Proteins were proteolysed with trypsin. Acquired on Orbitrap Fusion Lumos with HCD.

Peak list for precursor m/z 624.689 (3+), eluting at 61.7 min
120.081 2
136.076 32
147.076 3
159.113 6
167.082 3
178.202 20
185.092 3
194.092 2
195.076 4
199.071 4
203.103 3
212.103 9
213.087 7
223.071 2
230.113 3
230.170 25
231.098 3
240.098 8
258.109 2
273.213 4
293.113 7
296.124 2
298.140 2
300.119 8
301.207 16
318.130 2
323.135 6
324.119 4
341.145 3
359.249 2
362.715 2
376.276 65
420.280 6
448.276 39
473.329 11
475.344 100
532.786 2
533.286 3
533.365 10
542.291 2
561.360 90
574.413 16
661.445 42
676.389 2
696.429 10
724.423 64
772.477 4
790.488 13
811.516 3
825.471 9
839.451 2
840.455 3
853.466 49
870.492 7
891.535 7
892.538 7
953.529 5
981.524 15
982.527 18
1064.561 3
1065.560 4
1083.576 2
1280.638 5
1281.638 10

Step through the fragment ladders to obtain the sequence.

Neutral mass 1871.045 Da (precursor m/z 624.689, 3+).

Stepping through the y ions from the C-terminus, beginning from water plus a proton (19.018):
y1 376.276: +357.258 = K(+229.16)
y2 475.344: +99.068 = V
y3 574.413: +99.069 = V
y4 661.445: +87.032 = S
y5 790.488: +129.043 = E
y6 891.535: +101.047 = T
Last y ion to MH+: 980.52 = a gap, left open

The b-ion series, read from the N-terminus, with a start of 1.007 (one proton):
b1 301.207: +300.200 = A with the terminal +229.16
b2 448.276: +147.069 = F
b3 561.360: +113.084 = L/I
b4 724.423: +163.063 = Y
b5 853.466: +129.043 = E
b6 981.524: +128.058 = Q

The matched peptide reads (tmt)-AFLYEQTESVVK(tmt) and has a calculated mass of 1871.045 Da. The ladders do not distinguish L from I.

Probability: 0.99
Labelled peaks: 475.344 [y2], 561.360 [b3], 376.276 [y1], 724.423 [b4], 853.466 [b5], 661.445 [y4], 448.276 [b2], 136.076 [Imm-Y], 230.170 [cleaved tag], 982.527 [b6 iso1], 574.413 [y3], 301.207 [b1], 981.524 [b6], 790.488 [y5], 696.429 [a4], 533.365 [a3], 212.103 [int(QT-18)], 825.471 [a5], 300.119 [int(TES-18)], 240.098 [int(EQ-18)], 892.538 [y6 iso1], 213.087 [int(TE-18)], 293.113 [int(YE)], 891.535 [y6], 420.280 [a2], 953.529 [a6], 1280.638 [b9-18], 772.477 [y5-18], 1065.560 [b7-18 iso1], 273.213 [a1], 1064.561 [b7-18], 231.098 [int(TE)], 230.113 [int(QT)], 203.103 [int(TE-28)], 318.130 [int(TES)], 120.081 [Imm-F], 258.109 [int(EQ)], 359.249 [y1-17]